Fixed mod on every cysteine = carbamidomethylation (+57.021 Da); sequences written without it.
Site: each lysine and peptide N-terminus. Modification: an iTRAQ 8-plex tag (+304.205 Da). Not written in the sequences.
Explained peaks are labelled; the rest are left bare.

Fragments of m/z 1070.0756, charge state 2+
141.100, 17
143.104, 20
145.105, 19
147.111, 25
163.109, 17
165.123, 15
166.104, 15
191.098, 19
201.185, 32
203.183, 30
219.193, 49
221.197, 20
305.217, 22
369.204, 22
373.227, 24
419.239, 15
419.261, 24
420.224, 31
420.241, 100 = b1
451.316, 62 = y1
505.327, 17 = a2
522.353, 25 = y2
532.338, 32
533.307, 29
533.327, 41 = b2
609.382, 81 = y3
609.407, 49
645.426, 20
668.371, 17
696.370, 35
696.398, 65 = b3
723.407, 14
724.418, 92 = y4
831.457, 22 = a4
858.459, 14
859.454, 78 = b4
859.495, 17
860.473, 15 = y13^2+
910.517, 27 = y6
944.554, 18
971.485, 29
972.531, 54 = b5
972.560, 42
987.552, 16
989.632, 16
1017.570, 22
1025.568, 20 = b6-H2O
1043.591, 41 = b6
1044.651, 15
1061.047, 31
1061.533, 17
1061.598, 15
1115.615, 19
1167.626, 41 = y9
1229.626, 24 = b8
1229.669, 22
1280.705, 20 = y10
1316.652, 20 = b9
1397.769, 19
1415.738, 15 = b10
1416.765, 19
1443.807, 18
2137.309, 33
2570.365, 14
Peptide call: DIYYIAADSVN(deam)SAK
ID confidence: almost certain, 99%
Molecular formula: C82[13C]14H151N21[15N]2O31; Error: +0.5 ppm

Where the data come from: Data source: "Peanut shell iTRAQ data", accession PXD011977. The sample is from Arachis hypogaea. Conditions of this sample: run type: fraction series; material: shell; extract: high-pH reversed-phase peptide fraction; itraq channels: mixed treatment conditions. Peptides were generated by digestion with trypsin. Spectra were acquired on TripleTOF 5600.